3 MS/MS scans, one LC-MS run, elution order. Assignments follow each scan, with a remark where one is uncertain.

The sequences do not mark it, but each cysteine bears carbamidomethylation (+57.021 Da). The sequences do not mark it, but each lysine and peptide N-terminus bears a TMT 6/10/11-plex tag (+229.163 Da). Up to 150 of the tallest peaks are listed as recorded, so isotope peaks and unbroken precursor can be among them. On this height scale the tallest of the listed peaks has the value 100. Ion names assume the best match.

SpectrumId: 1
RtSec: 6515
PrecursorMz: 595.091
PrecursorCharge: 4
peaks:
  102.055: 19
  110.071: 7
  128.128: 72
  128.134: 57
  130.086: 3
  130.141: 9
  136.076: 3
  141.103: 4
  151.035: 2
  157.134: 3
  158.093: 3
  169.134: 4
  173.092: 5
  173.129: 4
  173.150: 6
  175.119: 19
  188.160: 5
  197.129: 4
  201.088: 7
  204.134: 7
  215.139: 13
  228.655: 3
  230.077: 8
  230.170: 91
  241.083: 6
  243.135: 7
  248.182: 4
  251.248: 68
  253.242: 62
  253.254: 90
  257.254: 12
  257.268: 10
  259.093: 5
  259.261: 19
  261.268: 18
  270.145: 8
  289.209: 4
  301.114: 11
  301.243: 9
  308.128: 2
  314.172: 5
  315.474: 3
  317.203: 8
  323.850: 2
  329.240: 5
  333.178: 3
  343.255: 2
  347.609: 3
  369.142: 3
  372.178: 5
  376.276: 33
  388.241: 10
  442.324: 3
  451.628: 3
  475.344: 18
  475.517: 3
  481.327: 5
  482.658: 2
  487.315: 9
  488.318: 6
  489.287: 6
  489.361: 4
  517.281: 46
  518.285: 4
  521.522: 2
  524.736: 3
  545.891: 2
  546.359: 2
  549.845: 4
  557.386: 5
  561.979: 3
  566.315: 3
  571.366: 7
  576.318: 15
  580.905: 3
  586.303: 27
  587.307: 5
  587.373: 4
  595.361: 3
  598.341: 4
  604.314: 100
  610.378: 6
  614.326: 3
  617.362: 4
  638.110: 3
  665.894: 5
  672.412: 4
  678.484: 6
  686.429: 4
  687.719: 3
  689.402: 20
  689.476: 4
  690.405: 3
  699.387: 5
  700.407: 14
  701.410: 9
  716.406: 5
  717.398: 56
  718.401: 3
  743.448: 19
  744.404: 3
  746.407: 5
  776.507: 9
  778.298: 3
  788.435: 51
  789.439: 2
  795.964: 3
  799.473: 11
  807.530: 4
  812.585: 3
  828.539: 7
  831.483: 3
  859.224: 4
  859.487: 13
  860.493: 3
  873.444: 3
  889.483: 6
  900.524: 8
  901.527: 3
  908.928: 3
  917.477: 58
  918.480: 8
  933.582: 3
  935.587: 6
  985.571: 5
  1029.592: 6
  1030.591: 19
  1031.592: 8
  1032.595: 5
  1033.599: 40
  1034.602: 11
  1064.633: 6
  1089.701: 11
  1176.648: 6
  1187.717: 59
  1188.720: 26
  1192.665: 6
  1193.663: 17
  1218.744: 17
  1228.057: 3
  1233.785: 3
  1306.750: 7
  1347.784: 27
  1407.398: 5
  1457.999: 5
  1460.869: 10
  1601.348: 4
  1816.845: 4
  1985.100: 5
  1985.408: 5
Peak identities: no ion series assigned
Ranked matches: unidentified

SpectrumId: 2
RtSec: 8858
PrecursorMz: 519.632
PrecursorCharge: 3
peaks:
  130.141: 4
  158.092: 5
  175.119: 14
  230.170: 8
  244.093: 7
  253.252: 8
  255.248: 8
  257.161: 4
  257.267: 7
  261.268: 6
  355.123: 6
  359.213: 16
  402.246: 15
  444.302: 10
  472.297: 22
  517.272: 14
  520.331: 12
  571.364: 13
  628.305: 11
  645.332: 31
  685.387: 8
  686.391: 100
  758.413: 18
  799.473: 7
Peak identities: 175.119 y1 | 402.246 y3 | 517.272 y4 | 645.332 y5 | 758.413 y6 | 359.213 b1 | 472.297 b2 | 571.364 b3 | 686.391 b4 | 799.473 b5 | 158.092 y1-NH3 | 257.161 y2-NH3 | 628.305 y5-NH3 | 444.302 a2 | 244.093 QN[+0.9840] internal | 230.170 whole tag | 130.141 reporter
Ranked matches: {"ELVDILQN[+0.9840]QVR": "98%"}
Matched intensity: 85%; Source protein: Vitellogenin (MGAL_10B083961, A0A8B6F3S5); Species: Mytilus galloprovincialis; Order not fixed by the main ion series: Q9-V10

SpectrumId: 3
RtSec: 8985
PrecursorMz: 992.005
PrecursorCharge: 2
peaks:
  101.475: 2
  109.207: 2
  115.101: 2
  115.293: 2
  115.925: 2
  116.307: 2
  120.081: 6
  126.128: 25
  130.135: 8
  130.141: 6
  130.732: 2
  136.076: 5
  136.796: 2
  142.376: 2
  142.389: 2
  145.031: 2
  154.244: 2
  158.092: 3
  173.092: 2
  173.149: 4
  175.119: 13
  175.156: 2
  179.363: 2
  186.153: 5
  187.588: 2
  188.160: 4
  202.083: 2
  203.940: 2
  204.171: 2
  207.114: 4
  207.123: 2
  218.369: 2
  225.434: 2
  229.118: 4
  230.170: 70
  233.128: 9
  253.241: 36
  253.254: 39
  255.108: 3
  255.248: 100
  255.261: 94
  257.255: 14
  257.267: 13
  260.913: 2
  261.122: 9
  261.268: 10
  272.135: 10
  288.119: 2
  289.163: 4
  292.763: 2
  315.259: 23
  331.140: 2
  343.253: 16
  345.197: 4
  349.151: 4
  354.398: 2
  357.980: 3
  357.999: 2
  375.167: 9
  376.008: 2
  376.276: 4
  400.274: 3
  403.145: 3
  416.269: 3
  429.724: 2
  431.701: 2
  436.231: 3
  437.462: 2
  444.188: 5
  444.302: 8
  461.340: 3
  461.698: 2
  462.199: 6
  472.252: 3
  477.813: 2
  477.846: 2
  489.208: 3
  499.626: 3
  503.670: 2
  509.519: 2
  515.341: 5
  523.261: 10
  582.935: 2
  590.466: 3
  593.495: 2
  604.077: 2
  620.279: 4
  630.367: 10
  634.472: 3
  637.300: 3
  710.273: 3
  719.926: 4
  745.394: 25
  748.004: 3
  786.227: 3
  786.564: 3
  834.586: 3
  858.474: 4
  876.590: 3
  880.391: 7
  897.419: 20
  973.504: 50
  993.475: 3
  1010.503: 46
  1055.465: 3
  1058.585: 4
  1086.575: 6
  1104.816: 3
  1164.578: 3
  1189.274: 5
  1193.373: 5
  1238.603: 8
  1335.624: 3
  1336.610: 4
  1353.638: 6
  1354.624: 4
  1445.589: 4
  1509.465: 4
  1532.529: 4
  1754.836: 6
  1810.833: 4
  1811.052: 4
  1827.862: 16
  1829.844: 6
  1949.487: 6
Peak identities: 175.119 y1 | 289.163 y2 | 436.231 y3 | 523.261 y4 | 637.300 y5 | 897.419 y7 | 1010.503 y8 | 1238.603 y10 | 1353.638 y11 | 343.253 b1 | 444.302 b2 | 515.341 b3 | 630.367 b4 | 745.394 b5 | 858.474 b6 | 973.504 b7 | 1086.575 b8 | 158.092 y1-NH3 | 272.135 y2-NH3 | 620.279 y5-NH3 | 880.391 y7-NH3 | 1335.624 y11-H2O | 1336.610 y11-NH3 | 315.259 a1 | 1058.585 a8 | 288.119 TAD internal | 331.140 NSF-H2O internal | 349.151 NSF internal | 375.167 PYN internal | 403.145 TADD internal | 462.199 PYNS internal | 120.081 Imm-F | 136.076 Imm-Y | 230.170 whole tag | 126.128 reporter | 130.135 reporter | 130.141 reporter
Ranked matches: {"LTADDLDLPYNSFNR": "75%"}

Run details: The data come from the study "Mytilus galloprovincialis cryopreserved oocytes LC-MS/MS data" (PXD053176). Organism(s): Mytilus galloprovincialis. The study tests how two cryoprotectants, dimethyl sulfoxide and ethylene glycol, affect Mediterranean mussel oocytes, either alone with flash freezing or followed by monitored slow freezing, against seawater controls. Oocytes from four females were split into five treatments. The 20 samples were TMT-labelled and pooled, so each run holds a mix of conditions. Experimental condition: material: oocytes; multiplexed conditions: seawater control, DMSO 1.5 M, ethylene glycol 1.5 M, each cryoprotectant with flash freezing or monitored slow freezing; fraction: 3. The protein sample was treated with trypsin for digestion. Acquisition was done on LTQ Orbitrap Elite.